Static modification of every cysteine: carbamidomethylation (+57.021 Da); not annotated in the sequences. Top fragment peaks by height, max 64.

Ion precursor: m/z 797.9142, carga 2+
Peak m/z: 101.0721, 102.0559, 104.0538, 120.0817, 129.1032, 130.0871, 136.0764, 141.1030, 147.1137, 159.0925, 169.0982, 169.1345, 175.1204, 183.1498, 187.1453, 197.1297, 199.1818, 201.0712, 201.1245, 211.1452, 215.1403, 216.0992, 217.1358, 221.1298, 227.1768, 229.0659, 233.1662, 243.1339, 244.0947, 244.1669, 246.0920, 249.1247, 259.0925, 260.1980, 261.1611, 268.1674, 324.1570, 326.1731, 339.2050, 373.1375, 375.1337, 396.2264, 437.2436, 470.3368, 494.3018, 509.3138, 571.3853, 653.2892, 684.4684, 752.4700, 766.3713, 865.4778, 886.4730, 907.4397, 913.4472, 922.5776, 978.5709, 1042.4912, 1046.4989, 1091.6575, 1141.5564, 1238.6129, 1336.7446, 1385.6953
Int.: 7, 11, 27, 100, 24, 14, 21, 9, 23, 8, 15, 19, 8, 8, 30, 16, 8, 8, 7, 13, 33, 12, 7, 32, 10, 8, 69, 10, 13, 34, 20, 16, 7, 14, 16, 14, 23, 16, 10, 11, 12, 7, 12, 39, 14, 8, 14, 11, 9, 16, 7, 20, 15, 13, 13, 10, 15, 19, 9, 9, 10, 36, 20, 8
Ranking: {"MNEELINSAVSFLK": 0.99}
Chemical formula: C70H115N17O23S
Theoretical neutral mass: 1593.8072 Da
Error: +4.1 ppm
Source protein: Peroxisomal membrane protein PEX14 (PEX14, A0A1D8PSW1)
Protein's organism: Candida albicans
Measured neutral mass: 1593.814 Da
Annotated peaks: 102.0559 immonium E, 104.0538 immonium M, 120.0817 immonium F, 129.1032 y1-H2O, 130.0871 y1-NH3, 147.1137 y1, 229.0659 b2-NH3, 246.0920 b2, 260.1980 y2, 373.1375 internal-NEE, 375.1337 b3, 494.3018 y4, 865.4778 y8, 978.5709 y9, 1091.6575 y10

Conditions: The sample under study is from Candida albicans. The sample: material: isolated mitochondria; extract: FASP trypsin digest. Enzyme: trypsin. MS2 spectra: HCD, acquired on LTQ Orbitrap Elite.